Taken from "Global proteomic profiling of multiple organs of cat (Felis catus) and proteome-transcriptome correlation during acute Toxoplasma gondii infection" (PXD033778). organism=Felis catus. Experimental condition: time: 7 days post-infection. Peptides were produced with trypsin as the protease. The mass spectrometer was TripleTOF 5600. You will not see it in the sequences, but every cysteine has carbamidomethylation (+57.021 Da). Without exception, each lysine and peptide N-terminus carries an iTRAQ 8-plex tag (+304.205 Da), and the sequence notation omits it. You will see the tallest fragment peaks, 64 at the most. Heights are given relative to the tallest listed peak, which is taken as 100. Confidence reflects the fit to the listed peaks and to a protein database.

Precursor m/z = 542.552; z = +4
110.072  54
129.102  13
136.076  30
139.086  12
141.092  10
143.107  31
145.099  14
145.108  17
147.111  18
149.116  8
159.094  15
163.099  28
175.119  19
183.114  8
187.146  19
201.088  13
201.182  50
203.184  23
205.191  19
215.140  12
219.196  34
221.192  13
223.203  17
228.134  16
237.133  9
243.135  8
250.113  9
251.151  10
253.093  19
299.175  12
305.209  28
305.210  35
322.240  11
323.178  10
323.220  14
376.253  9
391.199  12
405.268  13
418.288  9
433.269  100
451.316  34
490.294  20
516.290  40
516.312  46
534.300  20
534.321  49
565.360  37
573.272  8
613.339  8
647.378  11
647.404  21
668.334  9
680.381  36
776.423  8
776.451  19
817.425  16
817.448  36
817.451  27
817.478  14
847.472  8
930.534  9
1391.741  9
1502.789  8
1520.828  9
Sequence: QTLEALNYLHDNK
Conf.: 99%
Modified residues: only the fixed ones
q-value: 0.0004
Protein: non-specific serine/threonine protein kinase (SLK, A0ABI7VZE5)
Taxon: Felis catus
Observed mass: 2166.179 Da
Order taken from the database: L6-Y8
Explained peaks: [(110.072, "immonium H"), (136.076, "immonium Y"), (305.210, "intact tag"), (391.199, "internal-LNY"), (433.269, "b1"), (451.316, "y1"), (516.312, "b2-H2O"), (534.321, "b2"), (565.360, "y2"), (647.404, "b3"), (680.381, "y3"), (776.451, "b4"), (817.448, "y4"), (847.472, "b5"), (930.534, "y5"), (1391.741, "y9"), (1502.789, "y10-H2O"), (1520.828, "y10")]